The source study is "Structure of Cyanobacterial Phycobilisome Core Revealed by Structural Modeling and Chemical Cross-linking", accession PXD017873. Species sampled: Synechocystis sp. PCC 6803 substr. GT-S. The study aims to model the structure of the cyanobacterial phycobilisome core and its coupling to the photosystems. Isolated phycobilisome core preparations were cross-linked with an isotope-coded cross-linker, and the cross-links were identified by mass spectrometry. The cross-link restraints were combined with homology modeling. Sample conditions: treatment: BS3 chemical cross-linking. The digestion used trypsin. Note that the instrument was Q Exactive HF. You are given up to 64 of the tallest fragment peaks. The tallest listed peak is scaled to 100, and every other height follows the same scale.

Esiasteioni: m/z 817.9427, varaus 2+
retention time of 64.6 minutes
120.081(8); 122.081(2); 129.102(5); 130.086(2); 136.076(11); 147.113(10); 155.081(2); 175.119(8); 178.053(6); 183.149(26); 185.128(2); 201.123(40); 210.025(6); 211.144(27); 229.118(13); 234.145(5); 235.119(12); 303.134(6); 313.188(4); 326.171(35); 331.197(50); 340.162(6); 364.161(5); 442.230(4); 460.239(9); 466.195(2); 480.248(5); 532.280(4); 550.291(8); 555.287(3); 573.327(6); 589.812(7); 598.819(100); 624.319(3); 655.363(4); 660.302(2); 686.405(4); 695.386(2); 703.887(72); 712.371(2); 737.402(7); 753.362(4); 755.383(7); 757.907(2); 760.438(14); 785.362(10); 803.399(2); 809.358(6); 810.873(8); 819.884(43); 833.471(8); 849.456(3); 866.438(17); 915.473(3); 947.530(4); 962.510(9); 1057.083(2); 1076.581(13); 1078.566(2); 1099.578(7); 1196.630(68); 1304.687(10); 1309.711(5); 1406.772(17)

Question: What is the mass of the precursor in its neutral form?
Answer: Evaluating 2 × (m/z − 1.00728) gives 1633.871 Da.

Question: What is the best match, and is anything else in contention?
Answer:
- DIPLPHEFILEPSK (0.99)

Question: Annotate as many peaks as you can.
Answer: y1 at 147.113 | y2 at 234.145 | y3 at 331.197 | y4 at 460.239 | y5 at 573.327 | y6 at 686.405 | y7 at 833.471 | y8 at 962.510 | y9 at 1099.578 | y9++ at 550.291 | y10 at 1196.630 | y10++ at 598.819 | y11 at 1309.711 | y11++ at 655.363 | y12 at 1406.772 | y12++ at 703.887 | b2 at 229.118 | b3 at 326.171 | b11 at 1304.687 | y1-H2O at 129.102 | y1-NH3 at 130.086 | y3-H2O at 313.188 | y4-H2O at 442.230 | y10-H2O++ at 589.812 | a2 at 201.123 | int IP-CO at 183.149 | int IP at 211.144 | int PH at 235.119 | int PHE at 364.161 | int PHEFIL at 737.402 | immonium F at 120.081